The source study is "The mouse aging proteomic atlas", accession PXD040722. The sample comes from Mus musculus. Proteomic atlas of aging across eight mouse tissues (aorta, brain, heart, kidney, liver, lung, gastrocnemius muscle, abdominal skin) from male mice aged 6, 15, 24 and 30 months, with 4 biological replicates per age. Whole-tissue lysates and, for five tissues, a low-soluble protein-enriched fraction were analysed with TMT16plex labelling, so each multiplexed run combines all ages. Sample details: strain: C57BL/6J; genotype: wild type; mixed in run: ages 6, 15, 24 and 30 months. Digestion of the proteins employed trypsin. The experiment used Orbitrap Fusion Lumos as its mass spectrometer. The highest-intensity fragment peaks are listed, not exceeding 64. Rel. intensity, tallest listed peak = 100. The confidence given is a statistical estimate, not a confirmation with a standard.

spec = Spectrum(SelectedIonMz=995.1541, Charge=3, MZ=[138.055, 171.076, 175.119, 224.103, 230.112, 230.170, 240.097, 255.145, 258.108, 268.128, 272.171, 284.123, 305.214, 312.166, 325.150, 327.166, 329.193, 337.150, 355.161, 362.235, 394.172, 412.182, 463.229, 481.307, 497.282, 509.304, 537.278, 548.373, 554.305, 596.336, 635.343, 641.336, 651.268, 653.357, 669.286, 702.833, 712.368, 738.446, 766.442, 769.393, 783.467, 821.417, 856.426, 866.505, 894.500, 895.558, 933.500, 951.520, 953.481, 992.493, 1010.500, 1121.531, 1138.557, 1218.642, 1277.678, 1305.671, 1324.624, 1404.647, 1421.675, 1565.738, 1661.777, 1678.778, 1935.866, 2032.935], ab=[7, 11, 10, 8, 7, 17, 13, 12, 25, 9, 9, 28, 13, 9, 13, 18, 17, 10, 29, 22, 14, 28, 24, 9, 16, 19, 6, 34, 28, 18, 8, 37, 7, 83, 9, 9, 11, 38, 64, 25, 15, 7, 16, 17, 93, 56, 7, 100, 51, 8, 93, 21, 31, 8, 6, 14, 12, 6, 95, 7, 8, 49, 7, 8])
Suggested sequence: (+304.21)-GFSGLQGPP(+15.99)GSP(+15.99)GSPGEQGPSGASGPAGPR [0.70] / another sequence or form [0.30]
Precursor neutral mass: 2982.440 Da
Ion assignments: internal P(+15.99)G 171.076; y1 175.119; internal EQ-CO 230.112; internal EQ-H2O 240.097; y2-NH3 255.145; internal EQ 258.108; internal GPP(+15.99) 268.128; y2 272.171; internal PGE 284.123; cleaved tag 305.214; y3-NH3 312.166; internal GPP(+15.99)G 325.150; y3 329.193; internal PP(+15.99)GS 355.161; b1 362.235; internal PGEQ 412.182; a2 481.307; y5 497.282; b2 509.304; y6-NH3 537.278; y6 554.305; b3 596.336; b4-H2O 635.343; y7 641.336; b4 653.357; y16-NH3²⁺ 702.833; y8 712.368; a5 738.446; b5 766.442; y9 769.393; y10 856.426; a6 866.505; b6 894.500; b7 951.520; y11 953.481; y12-H2O 992.493; y12 1010.500; y13-NH3 1121.531; y13 1138.557; b10 1218.642; a11 1277.678; b11 1305.671; y15 1324.624; y16-NH3 1404.647; y16 1421.675; y18 1565.738; y19 1678.778; y22 1935.866; y23 2032.935